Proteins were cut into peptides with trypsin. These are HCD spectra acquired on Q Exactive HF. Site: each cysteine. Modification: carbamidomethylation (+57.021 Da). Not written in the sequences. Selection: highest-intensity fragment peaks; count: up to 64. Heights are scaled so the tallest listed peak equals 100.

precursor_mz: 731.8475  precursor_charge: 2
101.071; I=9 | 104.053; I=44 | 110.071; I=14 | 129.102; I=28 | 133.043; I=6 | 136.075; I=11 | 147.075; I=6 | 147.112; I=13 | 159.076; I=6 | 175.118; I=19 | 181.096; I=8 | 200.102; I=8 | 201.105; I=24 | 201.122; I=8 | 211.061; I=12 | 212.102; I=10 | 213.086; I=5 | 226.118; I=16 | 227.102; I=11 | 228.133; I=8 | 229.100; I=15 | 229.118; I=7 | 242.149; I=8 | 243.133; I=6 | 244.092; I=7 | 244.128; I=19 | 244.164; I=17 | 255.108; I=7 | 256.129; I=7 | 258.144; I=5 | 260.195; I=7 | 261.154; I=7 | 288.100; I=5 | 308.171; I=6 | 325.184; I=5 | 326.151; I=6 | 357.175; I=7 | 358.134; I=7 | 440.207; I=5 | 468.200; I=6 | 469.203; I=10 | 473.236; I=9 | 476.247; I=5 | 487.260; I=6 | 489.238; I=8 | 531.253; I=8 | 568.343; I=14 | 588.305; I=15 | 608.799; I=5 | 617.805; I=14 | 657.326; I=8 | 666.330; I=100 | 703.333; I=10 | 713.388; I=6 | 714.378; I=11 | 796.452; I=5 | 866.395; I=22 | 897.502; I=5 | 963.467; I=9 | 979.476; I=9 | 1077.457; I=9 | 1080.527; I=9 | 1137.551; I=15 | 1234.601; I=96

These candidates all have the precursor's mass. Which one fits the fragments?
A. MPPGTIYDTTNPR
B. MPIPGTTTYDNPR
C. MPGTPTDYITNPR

MPPGTIYDTTNPR, listed as A. Number of matched b and y ions: 13 for A, 6 for B and 7 for C.

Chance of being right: 99%
Assigned peaks: 104.053: imm. M | 136.075: imm. Y | 159.076: int. GT | 175.118: y1 | 201.105: a2 | 212.102: int. NP | 229.100: b2 | 256.129: int. PGT | 326.151: b3 | 487.260: y4 | 588.305: y5 | 608.799: y11-H2O++ | 617.805: y11++ | 657.326: y12-H2O++ | 666.330: y12++ | 703.333: y6 | 866.395: y7 | 979.476: y8 | 1080.527: y9 | 1137.551: y10 | 1234.601: y11